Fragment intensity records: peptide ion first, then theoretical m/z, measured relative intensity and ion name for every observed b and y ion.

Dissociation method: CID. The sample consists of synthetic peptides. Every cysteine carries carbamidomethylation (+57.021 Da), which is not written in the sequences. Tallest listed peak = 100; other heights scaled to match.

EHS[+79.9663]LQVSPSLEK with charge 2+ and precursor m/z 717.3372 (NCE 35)
BEGIN PEAKS
	267.109 [4] [b2]
	276.155 [5] [y2]
	389.239 [9] [y3]
	431.179 [13] [b7(2+)]
	434.107 [1] [b3]
	476.271 [3] [y4]
	500.787 [2] [y9(2+)]
	547.191 [2] [b4]
	573.324 [42] [y5]
	584.286 [2] [y10(2+)]
	644.284 [2] [b11(2+)]
	652.816 [7] [y11(2+)]
	660.356 [100] [y6]
	675.250 [3] [b5]
	759.425 [31] [y7]
	774.318 [9] [b6]
	861.350 [2] [b7]
	887.483 [26] [y8]
	958.403 [1] [b8]
	1000.567 [7] [y9]
	1045.435 [2] [b9]
	1167.566 [9] [y10]
	1287.562 [1] [b11]
END PEAKS

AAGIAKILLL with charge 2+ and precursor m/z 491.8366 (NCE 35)
BEGIN PEAKS
	143.081 [4] [b2]
	200.103 [10] [b3]
	245.186 [39] [y2]
	313.187 [42] [b4]
	358.270 [7] [y3]
	369.747 [10] [b8(2+)]
	384.224 [19] [b5]
	392.289 [1] [y7(2+)]
	420.799 [8] [y8(2+)]
	426.289 [79] [b9(2+)]
	456.318 [4] [y9(2+)]
	471.354 [6] [y4]
	512.319 [4] [b6]
	599.449 [15] [y5]
	625.403 [12] [b7]
	670.486 [100] [y6]
	738.487 [70] [b8]
	783.570 [3] [y7]
	840.592 [28] [y8]
	851.571 [92] [b9]
END PEAKS

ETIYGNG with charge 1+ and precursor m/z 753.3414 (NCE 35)
BEGIN PEAKS
	247.104 [1] [y3]
	344.182 [21] [b3]
	410.167 [100] [y4]
	507.245 [47] [b4]
	523.251 [45] [y5]
	564.266 [33] [b5]
	678.309 [70] [b6]
END PEAKS

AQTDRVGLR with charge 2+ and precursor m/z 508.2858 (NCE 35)
BEGIN PEAKS
	175.119 [20] [y1]
	200.103 [8] [b2]
	288.203 [2] [y2]
	301.151 [100] [b3]
	345.224 [11] [y3]
	358.214 [2] [y6(2+)]
	408.738 [9] [y7(2+)]
	416.178 [2] [b4]
	444.293 [47] [y4]
	472.767 [6] [y8(2+)]
	572.279 [19] [b5]
	600.394 [5] [y5]
	671.347 [5] [b6]
	728.369 [6] [b7]
	816.469 [2] [y7]
	841.453 [35] [b8]
END PEAKS

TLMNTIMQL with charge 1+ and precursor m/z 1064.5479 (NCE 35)
BEGIN PEAKS
	346.180 [4] [b3]
	391.201 [4] [y3]
	460.222 [11] [b4]
	504.285 [6] [y4]
	561.270 [17] [b5]
	605.333 [9] [y5]
	674.354 [92] [b6]
	719.376 [21] [y6]
	805.395 [43] [b7]
	850.416 [34] [y7]
	933.453 [100] [b8]
END PEAKS

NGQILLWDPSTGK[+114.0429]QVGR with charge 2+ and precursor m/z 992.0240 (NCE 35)
BEGIN PEAKS
	300.130 [3] [b3]
	413.214 [6] [b4]
	459.267 [3] [y4]
	522.283 [3] [y9(2+)]
	526.298 [8] [b5]
	579.797 [1] [y10(2+)]
	639.382 [16] [b6]
	672.836 [2] [y11(2+)]
	701.405 [4] [y5]
	729.378 [3] [y12(2+)]
	758.427 [5] [y6]
	785.920 [8] [y13(2+)]
	825.462 [20] [b7]
	826.923 [20] [b14(2+)]
	842.462 [9] [y14(2+)]
	859.474 [7] [y7]
	876.457 [3] [b15(2+)]
	904.968 [2] [b16(2+)]
	906.492 [5] [y15(2+)]
	935.003 [21] [y16(2+)]
	940.489 [28] [b8]
	946.506 [10] [y8]
	1037.542 [2] [b9]
	1043.559 [100] [y9]
	1124.573 [4] [b10]
	1158.586 [60] [y10]
	1225.621 [2] [b11]
	1282.643 [3] [b12]
	1344.666 [48] [y11]
	1457.750 [18] [y12]
	1524.781 [3] [b13]
	1570.834 [8] [y13]
	1652.839 [2] [b14]
	1683.918 [2] [y14]
	1751.907 [3] [b15]
	1808.929 [2] [b16]
END PEAKS

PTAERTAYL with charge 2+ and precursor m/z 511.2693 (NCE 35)
BEGIN PEAKS
	199.108 [17] [b2]
	270.145 [2] [b3]
	278.148 [2] [b5(2+)]
	295.165 [29] [y2]
	328.672 [4] [b6(2+)]
	364.190 [18] [b7(2+)]
	366.202 [1] [y3]
	399.187 [6] [b4]
	445.722 [100] [b8(2+)]
	462.743 [2] [y8(2+)]
	467.250 [4] [y4]
	555.289 [11] [b5]
	623.351 [11] [y5]
	656.336 [6] [b6]
	727.373 [54] [b7]
	752.394 [14] [y6]
	823.431 [77] [y7]
	890.437 [27] [b8]
	924.479 [29] [y8]
END PEAKS

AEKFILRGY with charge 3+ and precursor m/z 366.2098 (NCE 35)
BEGIN PEAKS
	165.095 [2] [b3(2+)]
	182.081 [3] [y1]
	201.087 [14] [b2]
	239.103 [6] [y2]
	254.648 [20] [y4(2+)]
	295.171 [11] [b5(2+)]
	311.190 [6] [y5(2+)]
	329.182 [6] [b3]
	351.713 [6] [b6(2+)]
	395.204 [29] [y3]
	429.763 [11] [b7(2+)]
	448.771 [82] [y7(2+)]
	458.274 [8] [b8(2+)]
	476.250 [12] [b4]
	508.288 [100] [y4]
	513.293 [32] [y8(2+)]
	589.334 [14] [b5]
	621.372 [5] [y5]
	768.440 [3] [y6]
END PEAKS

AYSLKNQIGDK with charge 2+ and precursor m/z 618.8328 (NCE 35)
BEGIN PEAKS
	235.108 [10] [b2]
	262.140 [6] [y2]
	319.161 [19] [y3]
	322.140 [16] [b3]
	339.184 [1] [b6(2+)]
	401.725 [12] [y7(2+)]
	403.214 [2] [b7(2+)]
	432.245 [14] [y4]
	435.224 [4] [b4]
	458.267 [11] [y8(2+)]
	459.756 [4] [b8(2+)]
	488.267 [2] [b9(2+)]
	501.783 [100] [y9(2+)]
	545.780 [6] [b10(2+)]
	560.304 [11] [y5]
	563.319 [5] [b5]
	583.314 [36] [y10(2+)]
	674.347 [70] [y6]
	677.362 [7] [b6]
	802.442 [53] [y7]
	805.420 [8] [b7]
	915.526 [25] [y8]
	918.504 [15] [b8]
	975.526 [6] [b9]
	1002.558 [44] [y9]
	1090.553 [20] [b10]
END PEAKS

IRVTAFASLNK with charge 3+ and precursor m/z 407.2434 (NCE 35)
BEGIN PEAKS
	135.600 [4] [b2(2+)]
	147.113 [26] [y1]
	185.134 [9] [b3(2+)]
	231.140 [13] [y4(2+)]
	235.658 [4] [b4(2+)]
	261.156 [18] [y2]
	266.658 [36] [y5(2+)]
	270.192 [3] [b2]
	271.176 [23] [b5(2+)]
	340.192 [60] [y6(2+)]
	344.711 [85] [b6(2+)]
	369.261 [7] [b3]
	374.240 [31] [y3]
	375.711 [11] [y7(2+)]
	380.229 [63] [b7(2+)]
	423.745 [25] [b8(2+)]
	426.235 [3] [y8(2+)]
	461.272 [100] [y4]
	470.309 [19] [b4]
	475.769 [10] [y9(2+)]
	480.287 [8] [b9(2+)]
	532.309 [67] [y5]
	537.309 [44] [b10(2+)]
	541.346 [93] [b5]
	553.819 [15] [y10(2+)]
	679.377 [9] [y6]
	688.414 [26] [b6]
	750.414 [1] [y7]
	759.451 [7] [b7]
END PEAKS

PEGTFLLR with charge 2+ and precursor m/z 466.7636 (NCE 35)
BEGIN PEAKS
	175.119 [3] [y1]
	227.103 [23] [b2]
	284.124 [4] [b3]
	288.203 [4] [y2]
	385.172 [4] [b4]
	401.287 [6] [y3]
	532.240 [1] [b5]
	548.355 [16] [y4]
	645.324 [2] [b6]
	649.403 [7] [y5]
	706.425 [100] [y6]
	758.408 [2] [b7]
	835.467 [27] [y7]
END PEAKS